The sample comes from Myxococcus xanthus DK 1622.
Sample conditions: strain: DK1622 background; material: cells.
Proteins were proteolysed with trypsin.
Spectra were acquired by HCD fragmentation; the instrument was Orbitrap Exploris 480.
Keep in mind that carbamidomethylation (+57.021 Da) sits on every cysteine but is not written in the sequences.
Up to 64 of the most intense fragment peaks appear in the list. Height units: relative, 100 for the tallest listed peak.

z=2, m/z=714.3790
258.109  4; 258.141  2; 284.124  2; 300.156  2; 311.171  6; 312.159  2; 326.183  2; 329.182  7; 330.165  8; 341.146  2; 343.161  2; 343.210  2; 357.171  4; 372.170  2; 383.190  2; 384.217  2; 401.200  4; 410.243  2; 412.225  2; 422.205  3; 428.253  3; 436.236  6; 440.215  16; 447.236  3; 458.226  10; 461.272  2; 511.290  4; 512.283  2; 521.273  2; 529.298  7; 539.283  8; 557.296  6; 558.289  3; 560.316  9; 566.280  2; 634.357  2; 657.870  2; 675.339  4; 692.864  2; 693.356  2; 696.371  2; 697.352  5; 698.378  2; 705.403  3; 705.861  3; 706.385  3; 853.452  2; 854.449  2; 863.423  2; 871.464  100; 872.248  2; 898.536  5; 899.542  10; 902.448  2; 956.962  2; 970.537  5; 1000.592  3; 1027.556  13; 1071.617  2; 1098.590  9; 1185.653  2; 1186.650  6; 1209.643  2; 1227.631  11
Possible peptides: {"TVEAGVPVDLGSQR": "99%"}
Modified residues: none
Calculated mass: 1426.7416 Da
Cleavages seen: 8 of 13
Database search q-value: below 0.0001
Protein match: Lipoprotein (MXAN_2563, Q1D991)
Location: 41-54
Taxon: Myxococcus xanthus
Measured neutral mass: 1426.743 Da
Stretches of unproven order: T1-V2, P7-V8, G11-R14
Ions assigned:
871.464	y8
440.215	b5-H2O
1027.556	y10
1227.631	y12
458.226	b5
560.316	y5
1098.590	y11
330.165	b3
539.283	b6-H2O
529.298	a6
436.236	y8++
557.296	b6
970.537	y9
675.339	y6
258.109	internal EAG
401.200	b4
705.861	precursor-NH3++
447.236	y4
854.449	y8-NH3
312.159	b3-H2O
300.156	internal VEA
1209.643	y12-H2O
383.190	b4-H2O
853.452	y8-H2O